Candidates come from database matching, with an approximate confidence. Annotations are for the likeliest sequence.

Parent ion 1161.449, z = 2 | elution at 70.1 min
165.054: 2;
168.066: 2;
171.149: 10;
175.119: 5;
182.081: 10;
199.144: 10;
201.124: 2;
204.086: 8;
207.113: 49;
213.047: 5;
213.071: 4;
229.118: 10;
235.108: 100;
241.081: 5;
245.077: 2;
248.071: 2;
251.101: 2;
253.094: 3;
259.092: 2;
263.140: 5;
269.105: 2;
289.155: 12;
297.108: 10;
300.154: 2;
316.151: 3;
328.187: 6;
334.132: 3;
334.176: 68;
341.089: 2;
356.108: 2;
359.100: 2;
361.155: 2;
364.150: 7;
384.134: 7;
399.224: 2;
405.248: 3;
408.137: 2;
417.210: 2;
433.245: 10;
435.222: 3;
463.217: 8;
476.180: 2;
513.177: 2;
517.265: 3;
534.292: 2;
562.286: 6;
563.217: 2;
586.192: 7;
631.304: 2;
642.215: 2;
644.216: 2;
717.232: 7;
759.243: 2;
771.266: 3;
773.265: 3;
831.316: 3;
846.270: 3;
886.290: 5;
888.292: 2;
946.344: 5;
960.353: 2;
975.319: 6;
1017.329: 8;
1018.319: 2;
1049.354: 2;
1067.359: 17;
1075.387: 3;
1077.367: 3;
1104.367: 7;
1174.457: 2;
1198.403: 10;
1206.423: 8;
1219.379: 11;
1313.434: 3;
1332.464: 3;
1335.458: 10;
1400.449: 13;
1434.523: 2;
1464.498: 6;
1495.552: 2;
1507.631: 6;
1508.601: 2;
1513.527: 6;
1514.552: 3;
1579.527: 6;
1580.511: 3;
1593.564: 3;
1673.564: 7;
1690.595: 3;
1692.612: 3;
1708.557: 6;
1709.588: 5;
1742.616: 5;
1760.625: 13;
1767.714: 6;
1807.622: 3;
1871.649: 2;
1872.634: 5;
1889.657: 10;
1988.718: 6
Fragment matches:
y1+ +Y	182.081
y2+ +D	297.108
y8+	1067.359
y9+ +M	1198.403
y10+ +D	1313.434
y11+ +S	1400.449
y12+ +I	1513.527
y13+ +C[Carbamidomethyl]	1673.564
y14+ +S	1760.625
y15+ +E	1889.657
y16+ +V	1988.718
b2+ +AY	235.108
b3+ +V	334.176
b4+ +V	433.245
b5+ +E	562.286
b13+	1507.631
b15+ +ME	1767.714
y3-H2O+	408.137
y8-H2O+	1049.354
y12-H2O+	1495.552
y14-H2O+	1742.616
y15-H2O+	1871.649
b6-H2O+	631.304
a2+	207.113
a4+	405.248
a5+	534.292
int. VV-CO	171.149
int. VV	199.144
int. IS	201.124
int. VE	229.118
int. EE-H2O	241.081
int. ED	245.077
int. SC[Carbamidomethyl]	248.071
int. HD	253.094
int. EE	259.092
int. YV	263.140
int. MH	269.105
int. VES	316.151
int. VVE	328.187
int. SC[Carbamidomethyl]I	361.155
int. DMH	384.134
int. VESC[Carbamidomethyl]	476.180
int. HDME	513.177
ID: AYVVESC[Carbamidomethyl]ISDMHDMEEEDY [very strong]
Mods: carbamidomethylation on C7 | Cleavages seen: 14 of 18 | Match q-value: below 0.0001 | Taxon: Dreissena polymorpha

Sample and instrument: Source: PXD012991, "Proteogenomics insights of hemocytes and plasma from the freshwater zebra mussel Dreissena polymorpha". Sample: Dreissena polymorpha. The proteins underwent trypsin digestion. Analysis was carried out on Q Exactive.